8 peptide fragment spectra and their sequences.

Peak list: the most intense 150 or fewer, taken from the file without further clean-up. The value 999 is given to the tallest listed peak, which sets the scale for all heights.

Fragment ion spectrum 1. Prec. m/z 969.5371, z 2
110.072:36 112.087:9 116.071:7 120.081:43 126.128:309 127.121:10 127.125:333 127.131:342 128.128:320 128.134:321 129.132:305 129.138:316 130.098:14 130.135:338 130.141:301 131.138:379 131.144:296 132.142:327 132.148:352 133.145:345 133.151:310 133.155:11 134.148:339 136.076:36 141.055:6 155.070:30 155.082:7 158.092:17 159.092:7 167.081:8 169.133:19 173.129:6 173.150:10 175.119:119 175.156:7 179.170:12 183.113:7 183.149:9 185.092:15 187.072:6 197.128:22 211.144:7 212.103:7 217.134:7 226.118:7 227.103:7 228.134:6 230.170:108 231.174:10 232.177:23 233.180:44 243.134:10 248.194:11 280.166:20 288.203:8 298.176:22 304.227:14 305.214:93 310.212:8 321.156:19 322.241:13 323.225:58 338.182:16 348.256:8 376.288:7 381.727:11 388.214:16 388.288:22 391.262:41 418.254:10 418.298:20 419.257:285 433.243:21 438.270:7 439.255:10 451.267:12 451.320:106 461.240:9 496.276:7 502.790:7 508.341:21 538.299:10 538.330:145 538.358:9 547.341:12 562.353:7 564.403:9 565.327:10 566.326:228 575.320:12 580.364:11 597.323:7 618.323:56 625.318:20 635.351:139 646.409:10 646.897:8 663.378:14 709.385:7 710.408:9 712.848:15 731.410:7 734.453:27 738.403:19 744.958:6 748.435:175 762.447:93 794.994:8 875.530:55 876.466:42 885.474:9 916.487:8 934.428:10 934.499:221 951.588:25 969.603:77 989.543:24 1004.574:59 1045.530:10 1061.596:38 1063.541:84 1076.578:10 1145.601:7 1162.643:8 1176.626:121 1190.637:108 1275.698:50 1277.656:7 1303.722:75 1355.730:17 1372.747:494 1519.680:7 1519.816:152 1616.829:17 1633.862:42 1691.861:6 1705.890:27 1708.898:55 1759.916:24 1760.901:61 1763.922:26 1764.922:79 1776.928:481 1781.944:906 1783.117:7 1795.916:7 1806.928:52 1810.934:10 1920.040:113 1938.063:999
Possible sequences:
- (tmtpro)-NFPVLEGEIPSLYR, 99%
Precursor error: +0.7 ppm; Protein: methylcrotonoyl-CoA carboxylase (LOC103048172, A0A9F2R1N0)
Identified fragments: y1 at 175.119, y2 at 338.182, y3 at 451.267, y4 at 538.299, y5 at 635.351, y6 at 748.435, y8 at 934.499, y9 at 1063.541, y10 at 1176.626, y11 at 1275.698, y12 at 1372.747, y13 at 1519.816, b1 at 419.257, b2 at 566.326, b3 at 663.378, b4 at 762.447, b5 at 875.530, b6 at 1004.574, b7 at 1061.596, b8 at 1190.637, b9 at 1303.722, y1-17 at 158.092, y2-17 at 321.156, y5-17 at 618.323, y6-17 at 731.410, y8-18 at 916.487, y9-18 at 1045.530, y12-17 at 1355.730, a1 at 391.262, a2 at 538.330, a4 at 734.453, a8 at 1162.643, prec at 1938.063, int. PS-18 at 167.081, int. PV-28 at 169.133, int. IP-28 at 183.149, int. PS at 185.092, int. EG at 187.072, int. PV at 197.128, int. IP at 211.144, int. LE at 243.134, int. IPS-18 at 280.166, int. IPS at 298.176, int. PVL at 310.212, int. PVLE at 439.255, int. PSLY at 461.240, int. PVLEG at 496.276, int. PVLEGE at 625.318, immonium R-17 at 112.087, immonium F at 120.081, immonium Y at 136.076, intact tag at 305.214, reporter at 126.128, reporter at 127.121, reporter at 127.125, reporter at 127.131, reporter at 128.128, reporter at 128.134, reporter at 129.132, reporter at 129.138, reporter at 130.135, reporter at 130.141, reporter at 131.138, reporter at 131.144, reporter at 132.142, reporter at 132.148, reporter at 133.145, reporter at 133.151, reporter at 133.155, reporter at 134.148

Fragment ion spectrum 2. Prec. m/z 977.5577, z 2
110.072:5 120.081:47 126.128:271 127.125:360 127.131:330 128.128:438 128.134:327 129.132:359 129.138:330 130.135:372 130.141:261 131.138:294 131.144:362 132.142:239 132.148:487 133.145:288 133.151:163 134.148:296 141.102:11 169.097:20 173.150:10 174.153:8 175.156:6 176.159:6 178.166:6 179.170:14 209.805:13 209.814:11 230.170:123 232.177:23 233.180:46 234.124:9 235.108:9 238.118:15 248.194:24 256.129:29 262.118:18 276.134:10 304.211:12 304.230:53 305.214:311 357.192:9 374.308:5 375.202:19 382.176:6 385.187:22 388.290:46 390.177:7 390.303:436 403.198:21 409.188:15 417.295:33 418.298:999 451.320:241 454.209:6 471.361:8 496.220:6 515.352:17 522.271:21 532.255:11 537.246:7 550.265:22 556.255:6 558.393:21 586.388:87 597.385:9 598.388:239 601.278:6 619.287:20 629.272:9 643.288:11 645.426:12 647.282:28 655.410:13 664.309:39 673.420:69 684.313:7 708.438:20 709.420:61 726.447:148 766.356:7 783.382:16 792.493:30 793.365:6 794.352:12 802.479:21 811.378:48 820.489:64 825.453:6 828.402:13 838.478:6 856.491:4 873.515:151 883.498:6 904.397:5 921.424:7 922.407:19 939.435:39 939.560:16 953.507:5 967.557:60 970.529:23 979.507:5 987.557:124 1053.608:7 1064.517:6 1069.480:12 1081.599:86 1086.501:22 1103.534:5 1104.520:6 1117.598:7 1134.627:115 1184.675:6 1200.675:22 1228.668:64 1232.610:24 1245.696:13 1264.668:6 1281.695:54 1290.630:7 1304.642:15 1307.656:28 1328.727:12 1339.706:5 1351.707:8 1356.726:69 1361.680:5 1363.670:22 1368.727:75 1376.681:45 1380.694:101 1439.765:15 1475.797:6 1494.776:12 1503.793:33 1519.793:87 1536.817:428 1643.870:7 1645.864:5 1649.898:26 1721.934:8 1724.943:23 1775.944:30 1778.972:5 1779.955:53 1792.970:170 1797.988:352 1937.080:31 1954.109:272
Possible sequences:
- (tmtpro)-LPASFFNFQFK(tmtpro), 99%
Precursor error: -0.1 ppm; Protein: mRNA(cytosine(6666)) deaminase (APOBEC2, A0A9F2QAQ6)
Identified fragments: y1 at 451.320, y2 at 598.388, y3 at 726.447, y4 at 873.515, y5 at 987.557, y6 at 1134.627, y7 at 1281.695, y8 at 1368.727, y9 at 1439.765, y10 at 1536.817, b1 at 418.298, b2 at 515.352, b3 at 586.388, b4 at 673.420, b5 at 820.489, b6 at 967.557, b7 at 1081.599, b8 at 1228.668, b9 at 1356.726, b10 at 1503.793, y3-18 at 708.438, y3-17 at 709.420, y4-17 at 856.491, y5-17 at 970.529, y6-17 at 1117.598, y7-17 at 1264.668, y8-17 at 1351.707, y10-17 at 1519.793, b4-18 at 655.410, b5-18 at 802.479, b9-17 at 1339.706, a1 at 390.303, a3 at 558.393, a4 at 645.426, a5 at 792.493, a6 at 939.560, a7 at 1053.608, a8 at 1200.675, a9 at 1328.727, a10 at 1475.797, prec at 1954.109, int. PA-28 at 141.102, int. PA at 169.097, int. FN-28 at 234.124, int. SF at 235.108, int. PAS-18 at 238.118, int. PAS at 256.129, int. FN at 262.118, int. FQ at 276.134, int. SFF at 382.176, int. NFQ at 390.177, int. PASF at 403.198, int. FFN at 409.188, int. SFFN at 496.220, int. FNFQ at 537.246, int. PASFF at 550.265, int. FFNF at 556.255, int. PASFFN at 664.309, immonium F at 120.081, intact tag at 305.214, reporter at 126.128, reporter at 127.125, reporter at 127.131, reporter at 128.128, reporter at 128.134, reporter at 129.132, reporter at 129.138, reporter at 130.135, reporter at 130.141, reporter at 131.138, reporter at 131.144, reporter at 132.142, reporter at 132.148, reporter at 133.145, reporter at 133.151, reporter at 134.148

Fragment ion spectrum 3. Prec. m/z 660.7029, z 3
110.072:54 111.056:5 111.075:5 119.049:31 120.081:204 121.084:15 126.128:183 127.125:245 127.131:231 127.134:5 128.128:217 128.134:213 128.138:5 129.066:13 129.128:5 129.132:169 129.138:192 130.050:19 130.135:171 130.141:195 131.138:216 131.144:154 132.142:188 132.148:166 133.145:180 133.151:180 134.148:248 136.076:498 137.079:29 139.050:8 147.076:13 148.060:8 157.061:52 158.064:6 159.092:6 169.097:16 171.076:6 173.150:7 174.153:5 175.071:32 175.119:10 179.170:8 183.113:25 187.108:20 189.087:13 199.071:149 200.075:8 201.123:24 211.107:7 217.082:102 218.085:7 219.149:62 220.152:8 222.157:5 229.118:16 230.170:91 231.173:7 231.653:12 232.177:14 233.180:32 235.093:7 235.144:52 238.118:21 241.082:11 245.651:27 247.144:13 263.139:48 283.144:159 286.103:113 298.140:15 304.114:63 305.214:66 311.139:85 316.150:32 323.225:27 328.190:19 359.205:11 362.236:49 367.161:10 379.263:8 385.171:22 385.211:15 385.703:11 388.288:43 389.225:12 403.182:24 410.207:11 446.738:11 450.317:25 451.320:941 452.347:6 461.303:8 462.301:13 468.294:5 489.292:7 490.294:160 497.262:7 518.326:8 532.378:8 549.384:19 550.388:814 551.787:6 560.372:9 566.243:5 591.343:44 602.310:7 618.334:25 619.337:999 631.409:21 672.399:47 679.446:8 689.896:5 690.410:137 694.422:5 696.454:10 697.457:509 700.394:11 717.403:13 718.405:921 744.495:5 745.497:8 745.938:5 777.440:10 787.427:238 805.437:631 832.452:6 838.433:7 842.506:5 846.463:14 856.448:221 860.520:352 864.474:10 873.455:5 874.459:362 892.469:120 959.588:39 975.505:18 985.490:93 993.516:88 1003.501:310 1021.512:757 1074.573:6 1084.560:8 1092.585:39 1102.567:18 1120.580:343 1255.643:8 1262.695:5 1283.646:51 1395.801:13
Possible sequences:
- (tmtpro)-GQEVSSEVYFVK(tmtpro), 99%
Precursor error: +0.4 ppm; Protein: Ubiquitin carboxyl-terminal hydrolase (UCHL1, A0A9F5MSV6)
Identified fragments: y1 at 451.320, y2 at 550.388, y3 at 697.457, y4 at 860.520, y5 at 959.588, y8 at 1262.695, b1 at 362.236, b2 at 490.294, b3 at 619.337, b4 at 718.405, b5 at 805.437, b6 at 892.469, b7 at 1021.512, b8 at 1120.580, b9 at 1283.646, y2-18 at 532.378, y3-18 at 679.446, y4-18 at 842.506, b3-17 at 602.310, b4-18 at 700.394, b5-18 at 787.427, b6-18 at 874.459, b7-18 at 1003.501, b8-18 at 1102.567, a2 at 462.301, a3 at 591.343, a4 at 690.410, a5 at 777.440, a6 at 864.474, a7 at 993.516, a8 at 1092.585, a9 at 1255.643, int. SS-28 at 147.076, int. SS-18 at 157.061, int. VS-18 at 169.097, int. SS at 175.071, int. VS at 187.108, int. SE-28 at 189.087, int. SE-18 at 199.071, int. EV-28 at 201.123, int. EV-18 at 211.107, int. SE at 217.082, int. FV-28 at 219.149, int. EV at 229.118, int. VY-28 at 235.144, int. FV at 247.144, int. VY at 263.139, int. YF-28 at 283.144, int. SSE-18 at 286.103, int. EVS-18 at 298.140, int. SSE at 304.114, int. YF at 311.139, int. EVS at 316.150, int. EVSS at 403.182, int. VYF at 410.207, immonium F at 120.081, immonium Y at 136.076, intact tag at 305.214, reporter at 126.128, reporter at 127.125, reporter at 127.131, reporter at 127.134, reporter at 128.128, reporter at 128.134, reporter at 128.138, reporter at 129.128, reporter at 129.132, reporter at 129.138, reporter at 130.135, reporter at 130.141, reporter at 131.138, reporter at 131.144, reporter at 132.142, reporter at 132.148, reporter at 133.145, reporter at 133.151, reporter at 134.148, immonium F 13C at 121.084, immonium Y 13C at 137.079, int. SS-18 13C at 158.064, int. SE-18 13C at 200.075, int. SE 13C at 218.085, int. FV-28 13C at 220.152

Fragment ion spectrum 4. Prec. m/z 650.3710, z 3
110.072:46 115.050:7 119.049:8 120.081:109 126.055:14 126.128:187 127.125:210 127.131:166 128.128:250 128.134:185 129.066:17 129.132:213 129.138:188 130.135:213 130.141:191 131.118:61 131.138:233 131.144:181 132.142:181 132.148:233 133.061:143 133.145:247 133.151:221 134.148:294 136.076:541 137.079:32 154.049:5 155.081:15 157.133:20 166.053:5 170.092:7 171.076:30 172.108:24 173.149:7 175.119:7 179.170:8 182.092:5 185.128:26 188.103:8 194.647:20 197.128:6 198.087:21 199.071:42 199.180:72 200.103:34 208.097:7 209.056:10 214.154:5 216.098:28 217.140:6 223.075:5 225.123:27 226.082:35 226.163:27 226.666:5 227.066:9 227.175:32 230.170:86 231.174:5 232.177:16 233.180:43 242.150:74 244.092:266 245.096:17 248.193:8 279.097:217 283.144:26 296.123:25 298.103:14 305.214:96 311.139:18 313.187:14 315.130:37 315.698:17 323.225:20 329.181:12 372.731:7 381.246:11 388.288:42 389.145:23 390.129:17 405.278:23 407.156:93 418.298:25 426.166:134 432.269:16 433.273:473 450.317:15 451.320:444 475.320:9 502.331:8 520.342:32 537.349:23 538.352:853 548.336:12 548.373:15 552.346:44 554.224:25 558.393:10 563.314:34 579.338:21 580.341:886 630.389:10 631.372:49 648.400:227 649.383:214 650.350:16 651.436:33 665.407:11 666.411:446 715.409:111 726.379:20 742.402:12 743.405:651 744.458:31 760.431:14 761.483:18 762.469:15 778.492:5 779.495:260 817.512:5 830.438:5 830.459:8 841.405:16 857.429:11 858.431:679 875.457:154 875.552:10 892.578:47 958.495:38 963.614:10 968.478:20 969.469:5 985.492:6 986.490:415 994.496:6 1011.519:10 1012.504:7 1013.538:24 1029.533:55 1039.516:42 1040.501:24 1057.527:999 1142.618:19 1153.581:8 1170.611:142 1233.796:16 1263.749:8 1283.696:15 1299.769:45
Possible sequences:
- (tmtpro)-QFYDQALLQSK(tmtpro), 99%
Precursor error: -0.2 ppm; Protein: Tetraspanin (CD81, A0A9F2N2J8)
Identified fragments: y1 at 451.320, y1^2+ at 226.163, y2 at 538.352, y3 at 666.411, y4 at 779.495, y5 at 892.578, y6 at 963.614, b1 at 433.273, b2 at 580.341, b3 at 743.405, b4 at 858.431, b5 at 986.490, b6 at 1057.527, b7 at 1170.611, b8 at 1283.696, y2-18 at 520.342, y3-18 at 648.400, y4-18 at 761.483, y4-17 at 762.469, y4-18^2+ at 381.246, y5-17 at 875.552, b2-17 at 563.314, b3-17 at 726.379, b4-17 at 841.405, b5-18 at 968.478, b5-17 at 969.469, b6-18 at 1039.516, b6-17 at 1040.501, b7-17 at 1153.581, a1 at 405.278, a2 at 552.346, a3 at 715.409, a4 at 830.438, a5 at 958.495, a6 at 1029.533, a7 at 1142.618, int. AL-28 at 157.133, int. QA-28 at 172.108, int. AL at 185.128, int. QS-28 at 188.103, int. QS-18 at 198.087, int. LL-28 at 199.180, int. QA at 200.103, int. LQ-28 at 214.154, int. QS at 216.098, int. LL at 227.175, int. LQ at 242.150, int. DQ at 244.092, int. YD at 279.097, int. FY-28 at 283.144, int. FY at 311.139, int. QAL at 313.187, int. DQA at 315.130, int. LQS at 329.181, int. YDQ at 407.156, int. FYD at 426.166, int. FYDQ at 554.224, immonium F at 120.081, immonium Y at 136.076, intact tag at 305.214, reporter at 126.128, reporter at 127.125, reporter at 127.131, reporter at 128.128, reporter at 128.134, reporter at 129.132, reporter at 129.138, reporter at 130.135, reporter at 130.141, reporter at 131.138, reporter at 131.144, reporter at 132.142, reporter at 132.148, reporter at 133.145, reporter at 133.151, reporter at 134.148, immonium Y 13C at 137.079, y1^2+ 13C at 226.666, int. DQ 13C at 245.096

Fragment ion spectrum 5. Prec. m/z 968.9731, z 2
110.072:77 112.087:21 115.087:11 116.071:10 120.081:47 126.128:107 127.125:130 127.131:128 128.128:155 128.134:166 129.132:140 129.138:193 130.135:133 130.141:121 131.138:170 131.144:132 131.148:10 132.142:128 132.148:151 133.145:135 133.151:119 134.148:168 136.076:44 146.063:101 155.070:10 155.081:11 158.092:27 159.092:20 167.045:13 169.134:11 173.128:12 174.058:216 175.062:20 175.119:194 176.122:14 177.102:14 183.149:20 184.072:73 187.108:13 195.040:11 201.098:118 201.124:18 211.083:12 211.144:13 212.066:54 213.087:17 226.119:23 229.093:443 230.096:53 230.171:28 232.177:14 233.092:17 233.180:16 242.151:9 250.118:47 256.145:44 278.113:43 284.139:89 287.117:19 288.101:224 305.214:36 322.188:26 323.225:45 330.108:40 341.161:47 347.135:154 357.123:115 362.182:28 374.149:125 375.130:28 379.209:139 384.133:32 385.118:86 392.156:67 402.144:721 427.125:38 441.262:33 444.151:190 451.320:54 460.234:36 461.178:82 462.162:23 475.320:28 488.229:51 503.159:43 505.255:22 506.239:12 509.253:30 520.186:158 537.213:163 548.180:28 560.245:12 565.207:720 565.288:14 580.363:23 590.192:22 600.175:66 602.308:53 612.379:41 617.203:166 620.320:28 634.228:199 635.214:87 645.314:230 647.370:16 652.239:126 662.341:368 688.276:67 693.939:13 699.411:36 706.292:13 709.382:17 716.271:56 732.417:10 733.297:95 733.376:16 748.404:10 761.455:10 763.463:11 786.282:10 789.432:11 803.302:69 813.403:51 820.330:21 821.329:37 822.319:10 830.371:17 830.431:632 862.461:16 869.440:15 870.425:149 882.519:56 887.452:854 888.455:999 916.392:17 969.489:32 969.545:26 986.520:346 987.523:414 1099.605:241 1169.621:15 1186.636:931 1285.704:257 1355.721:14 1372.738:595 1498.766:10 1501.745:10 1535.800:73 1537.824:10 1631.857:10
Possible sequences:
- (ac)-MNNYSVSLVGPAPWGFR, 99%
Precursor error: +0.8 ppm; Protein: PDZ and LIM domain protein 5 isoform X1 (PDLIM5, A0A9F5IT30)
Identified fragments: y1 at 175.119, y2 at 322.188, y3 at 379.209, y4 at 565.288, y5 at 662.341, y6 at 733.376, y7 at 830.431, y8 at 887.452, y9 at 986.520, y10 at 1099.605, y11 at 1186.636, y12 at 1285.704, y13 at 1372.738, y14 at 1535.800, b1 at 174.058, b2 at 288.101, b3 at 402.144, b4 at 565.207, b5 at 652.239, y1-17 at 158.092, y3-17 at 362.182, y5-17 at 645.314, y7-17 at 813.403, y8-17 at 870.425, y11-17 at 1169.621, y13-17 at 1355.721, b3-18 at 384.133, b3-17 at 385.118, b4-17 at 548.180, b5-18 at 634.228, b5-17 at 635.214, b6-18 at 733.297, b7-18 at 820.330, a1 at 146.063, a3 at 374.149, a4 at 537.213, int. GP at 155.081, int. SL-28 at 173.128, int. SV at 187.108, int. NN-28 at 201.098, int. SL at 201.124, int. GPA at 226.119, int. NN at 229.093, int. NY-28 at 250.118, int. PW-28 at 256.145, int. NY at 278.113, int. PW at 284.139, int. PWG at 341.161, int. NNY at 392.156, int. PWGF at 488.229, int. PAPWG at 509.253, immonium R-17 at 112.087, immonium F at 120.081, immonium Y at 136.076, immonium W at 159.092, reporter at 126.128, reporter at 127.125, reporter at 127.131, reporter at 128.128, reporter at 128.134, reporter at 129.132, reporter at 129.138, reporter at 130.135, reporter at 130.141, reporter at 131.138, reporter at 131.144, reporter at 131.148, reporter at 132.142, reporter at 132.148, reporter at 133.145, reporter at 133.151, reporter at 134.148, b1 13C at 175.062, y1 13C at 176.122, int. NN 13C at 230.096, y9 13C at 987.523

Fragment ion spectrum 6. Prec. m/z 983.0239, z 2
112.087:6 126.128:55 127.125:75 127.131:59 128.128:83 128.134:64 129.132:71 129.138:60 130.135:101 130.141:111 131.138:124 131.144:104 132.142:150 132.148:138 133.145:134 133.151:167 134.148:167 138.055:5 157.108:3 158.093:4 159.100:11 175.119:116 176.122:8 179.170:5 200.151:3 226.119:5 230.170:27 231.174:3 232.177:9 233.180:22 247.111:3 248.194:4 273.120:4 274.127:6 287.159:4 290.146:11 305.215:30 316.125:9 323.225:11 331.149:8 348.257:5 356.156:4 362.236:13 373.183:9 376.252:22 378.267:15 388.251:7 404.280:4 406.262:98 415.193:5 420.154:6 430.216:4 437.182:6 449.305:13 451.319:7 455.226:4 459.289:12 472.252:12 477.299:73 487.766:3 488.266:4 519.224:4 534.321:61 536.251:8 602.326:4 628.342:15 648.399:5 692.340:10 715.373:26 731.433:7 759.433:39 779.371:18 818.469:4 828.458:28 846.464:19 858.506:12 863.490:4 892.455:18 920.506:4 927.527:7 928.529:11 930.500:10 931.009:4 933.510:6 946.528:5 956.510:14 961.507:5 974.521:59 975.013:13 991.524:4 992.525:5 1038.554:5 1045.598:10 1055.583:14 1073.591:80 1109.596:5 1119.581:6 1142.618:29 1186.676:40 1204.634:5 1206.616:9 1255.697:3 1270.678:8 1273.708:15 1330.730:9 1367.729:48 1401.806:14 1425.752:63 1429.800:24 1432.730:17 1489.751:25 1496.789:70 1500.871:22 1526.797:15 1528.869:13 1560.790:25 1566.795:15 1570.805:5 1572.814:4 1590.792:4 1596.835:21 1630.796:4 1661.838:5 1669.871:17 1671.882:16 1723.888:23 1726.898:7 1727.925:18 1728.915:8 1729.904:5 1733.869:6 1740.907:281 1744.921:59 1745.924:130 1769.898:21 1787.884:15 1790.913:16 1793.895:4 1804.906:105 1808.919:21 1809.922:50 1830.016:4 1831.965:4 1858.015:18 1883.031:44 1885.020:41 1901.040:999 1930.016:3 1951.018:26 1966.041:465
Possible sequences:
- (tmtpro)-TAGPQSQVLSGVVM(ox)DR, 99%
Precursor error: +0.6 ppm; Protein: Alpha-adducin (ADD1, A0A9F2R4E5)
Identified fragments: y1 at 175.119, y2 at 290.146, y3 at 437.182, y4 at 536.251, y6 at 692.340, y7 at 779.371, y8 at 892.455, y9 at 991.524, y10 at 1119.581, y11 at 1206.616, b1 at 406.262, b2 at 477.299, b3 at 534.321, b5 at 759.433, b6 at 846.464, b7 at 974.521, b8 at 1073.591, b9 at 1186.676, b10 at 1273.708, b11 at 1330.730, b12 at 1429.800, b13 at 1528.869, b15 at 1790.913, y1-18 at 157.108, y1-17 at 158.093, y2-17 at 273.120, y3-64 at 373.183, y3-17 at 420.154, y4-64 at 472.252, y4-17 at 519.224, y6-64 at 628.342, y7-64 at 715.373, y9-64 at 927.527, y11-64 at 1142.618, y12-64 at 1270.678, y13-64 at 1367.729, b2-18 at 459.289, b6-18 at 828.458, b7-18 at 956.510, b8-18 at 1055.583, b10-18 at 1255.697, a1 at 378.267, a2 at 449.305, a5 at 731.433, a6 at 818.469, a7 at 946.528, a8 at 1045.598, a12 at 1401.806, a13 at 1500.871, int. AGP at 226.119, immonium R-17 at 112.087, intact tag at 305.215, reporter at 126.128, reporter at 127.125, reporter at 127.131, reporter at 128.128, reporter at 128.134, reporter at 129.132, reporter at 129.138, reporter at 130.135, reporter at 130.141, reporter at 131.138, reporter at 131.144, reporter at 132.142, reporter at 132.148, reporter at 133.145, reporter at 133.151, reporter at 134.148, y1 13C at 176.122

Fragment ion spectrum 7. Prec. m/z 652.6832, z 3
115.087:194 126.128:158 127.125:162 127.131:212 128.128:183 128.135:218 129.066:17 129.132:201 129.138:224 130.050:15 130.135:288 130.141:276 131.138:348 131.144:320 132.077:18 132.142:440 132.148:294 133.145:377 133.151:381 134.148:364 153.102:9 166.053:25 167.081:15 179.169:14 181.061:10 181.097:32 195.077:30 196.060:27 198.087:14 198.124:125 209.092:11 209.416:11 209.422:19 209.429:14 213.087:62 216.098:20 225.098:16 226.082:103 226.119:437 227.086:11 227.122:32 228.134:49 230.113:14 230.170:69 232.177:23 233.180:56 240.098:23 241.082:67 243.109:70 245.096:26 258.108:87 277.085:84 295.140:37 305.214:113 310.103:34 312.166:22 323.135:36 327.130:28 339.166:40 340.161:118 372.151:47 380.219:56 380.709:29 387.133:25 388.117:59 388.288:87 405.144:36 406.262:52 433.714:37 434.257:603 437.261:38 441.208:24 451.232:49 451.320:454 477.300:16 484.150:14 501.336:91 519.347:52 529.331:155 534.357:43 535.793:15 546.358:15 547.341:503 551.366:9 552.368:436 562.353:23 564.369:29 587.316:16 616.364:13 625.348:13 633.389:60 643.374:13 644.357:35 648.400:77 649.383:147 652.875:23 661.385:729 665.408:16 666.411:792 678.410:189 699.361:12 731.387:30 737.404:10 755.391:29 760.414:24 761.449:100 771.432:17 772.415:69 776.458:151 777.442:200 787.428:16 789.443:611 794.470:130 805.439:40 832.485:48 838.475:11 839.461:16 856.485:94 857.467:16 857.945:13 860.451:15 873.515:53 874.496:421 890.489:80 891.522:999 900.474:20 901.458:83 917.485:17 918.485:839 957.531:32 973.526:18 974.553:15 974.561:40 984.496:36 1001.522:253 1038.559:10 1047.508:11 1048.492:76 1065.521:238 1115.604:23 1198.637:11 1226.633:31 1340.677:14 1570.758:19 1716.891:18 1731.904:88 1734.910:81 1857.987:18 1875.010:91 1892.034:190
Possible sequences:
- (tmtpro)-ELNQEM(ox)PQNTK(tmtpro), 99%
Precursor error: -0.1 ppm; Protein: Acetyltransferase component of pyruvate dehydrogenase complex (DLAT, A0A9F5ITD0)
Identified fragments: y1 at 451.320, y2 at 552.368, y3 at 666.411, y4 at 794.470, y5 at 891.522, y6 at 1038.559, b1 at 434.257, b2 at 547.341, b3 at 661.385, b4 at 789.443, b5 at 918.485, b6 at 1065.521, y2-18 at 534.357, y3-18 at 648.400, y3-17 at 649.383, y4-18 at 776.458, y4-17 at 777.442, y5-18 at 873.515, y5-17 at 874.496, y5-18^2+ at 437.261, y6-64 at 974.561, b2-18 at 529.331, b3-18 at 643.374, b3-17 at 644.357, b4-18 at 771.432, b4-17 at 772.415, b5-18 at 900.474, b5-17 at 901.458, b6-64 at 1001.522, b6-18 at 1047.508, b6-17 at 1048.492, b8-64 at 1226.633, b9-64 at 1340.677, a1 at 406.262, a2 at 519.347, a3 at 633.389, a4 at 761.449, a5 at 890.489, int. NT-18 at 198.087, int. PQ-28 at 198.124, int. NT at 216.098, int. PQ at 226.119, int. LN at 228.134, int. QE-28 at 230.113, int. QE-18 at 240.098, int. NQ at 243.109, int. M(ox)P at 245.096, int. QE at 258.108, int. EM(ox) at 277.085, int. PQN at 340.161, int. NQE at 372.151, int. QEM(ox)-18 at 387.133, int. QEM(ox) at 405.144, int. PQNT at 441.208, intact tag at 305.214, reporter at 126.128, reporter at 127.125, reporter at 127.131, reporter at 128.128, reporter at 128.135, reporter at 129.132, reporter at 129.138, reporter at 130.135, reporter at 130.141, reporter at 131.138, reporter at 131.144, reporter at 132.142, reporter at 132.148, reporter at 133.145, reporter at 133.151, reporter at 134.148, int. PQ 13C at 227.122

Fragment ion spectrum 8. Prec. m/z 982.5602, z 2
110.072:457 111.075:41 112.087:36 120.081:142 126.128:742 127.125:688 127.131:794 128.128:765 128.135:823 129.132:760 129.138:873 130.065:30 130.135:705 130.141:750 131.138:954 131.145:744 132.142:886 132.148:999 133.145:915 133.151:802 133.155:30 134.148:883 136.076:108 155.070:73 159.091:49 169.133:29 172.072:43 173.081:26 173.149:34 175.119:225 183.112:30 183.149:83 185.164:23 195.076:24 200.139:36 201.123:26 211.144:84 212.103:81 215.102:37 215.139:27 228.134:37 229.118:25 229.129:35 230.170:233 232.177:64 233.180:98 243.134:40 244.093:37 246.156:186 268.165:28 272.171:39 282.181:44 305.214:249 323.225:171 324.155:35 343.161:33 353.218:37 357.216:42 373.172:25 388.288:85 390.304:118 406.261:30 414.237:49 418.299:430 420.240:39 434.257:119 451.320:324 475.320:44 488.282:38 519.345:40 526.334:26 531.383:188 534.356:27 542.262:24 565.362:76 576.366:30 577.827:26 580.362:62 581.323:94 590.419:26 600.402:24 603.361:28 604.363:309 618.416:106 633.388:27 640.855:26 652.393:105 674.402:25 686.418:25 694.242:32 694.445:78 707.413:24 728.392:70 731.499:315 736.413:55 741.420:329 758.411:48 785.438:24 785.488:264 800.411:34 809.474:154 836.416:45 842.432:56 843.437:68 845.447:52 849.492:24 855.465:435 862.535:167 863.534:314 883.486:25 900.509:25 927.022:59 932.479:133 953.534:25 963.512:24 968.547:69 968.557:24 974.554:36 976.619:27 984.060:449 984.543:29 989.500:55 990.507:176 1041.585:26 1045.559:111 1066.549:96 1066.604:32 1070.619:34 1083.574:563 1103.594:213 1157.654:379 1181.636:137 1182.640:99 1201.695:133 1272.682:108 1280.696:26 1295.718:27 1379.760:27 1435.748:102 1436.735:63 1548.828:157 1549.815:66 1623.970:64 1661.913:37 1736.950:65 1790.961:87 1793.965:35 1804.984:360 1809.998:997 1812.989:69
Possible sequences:
- (tmtpro)-EFFNFLPLSNK(tmtpro), 90%
Precursor error: -0.3 ppm; Protein: Propionyl-CoA carboxylase beta chain, mitochondrial (PCCB, A0A9F2QA25)
Identified fragments: y1 at 451.320, y2 at 565.362, y3 at 652.393, y5 at 862.535, b1 at 434.257, b2 at 581.323, b3 at 728.392, b4 at 842.432, b5 at 989.500, b7-18 at 1181.636, a1 at 406.261, immonium F at 120.081, intact tag at 305.214, reporter at 126.128, reporter at 127.125, reporter at 127.131, reporter at 128.128, reporter at 128.135, reporter at 129.132, reporter at 129.138, reporter at 130.135, reporter at 130.141, reporter at 131.138, reporter at 131.145, reporter at 132.142, reporter at 132.148, reporter at 133.145, reporter at 133.151, reporter at 133.155, reporter at 134.148, b7-18 13C at 1182.640

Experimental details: In terms of species, the sample is from Python bivittatus. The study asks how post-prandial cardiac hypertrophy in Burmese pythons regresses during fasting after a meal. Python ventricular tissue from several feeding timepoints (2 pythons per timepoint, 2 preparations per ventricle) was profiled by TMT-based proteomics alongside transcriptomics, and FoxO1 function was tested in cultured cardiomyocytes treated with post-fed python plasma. Protease used: trypsin. The instrument was Q Exactive HF-X. Fragment m/z values are singly charged equivalents where a charge could be assigned, and as recorded otherwise.